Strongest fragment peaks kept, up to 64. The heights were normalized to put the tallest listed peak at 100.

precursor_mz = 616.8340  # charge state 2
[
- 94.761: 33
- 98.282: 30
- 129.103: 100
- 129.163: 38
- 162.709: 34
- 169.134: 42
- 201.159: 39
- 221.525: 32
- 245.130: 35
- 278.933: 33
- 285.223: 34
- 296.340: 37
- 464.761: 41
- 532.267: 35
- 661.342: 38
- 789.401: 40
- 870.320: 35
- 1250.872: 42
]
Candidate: LMAKQVMQQR
Est. probability: 0.90
Molecular formula: C51H93N17O14S2
Monoisotopic mass: 1231.6529 Da
Mass error: +0.4 ppm
Bond coverage: 3 of 9
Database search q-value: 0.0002
Source protein: 39S ribosomal protein L28, mitochondrial (LtaPh_3027400, A0A640KN30)
Species: Leishmania tarentolae
Observed mass: 1231.653 Da
Residues the ladder does not order: L1-M2, A3-K4, V6-R10
Fragment annotation:
| m/z | ion |
|---|---|
| 789.401 | y(6) |
| 661.342 | y(5) |
| 245.130 | b(2) |

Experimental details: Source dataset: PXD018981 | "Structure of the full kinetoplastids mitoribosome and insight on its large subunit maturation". Organisms in this study: Leishmania tarentolae and Trypanosoma cruzi cruzi. Enzyme: trypsin. The mass spectrometer used for acquisition was Q Exactive.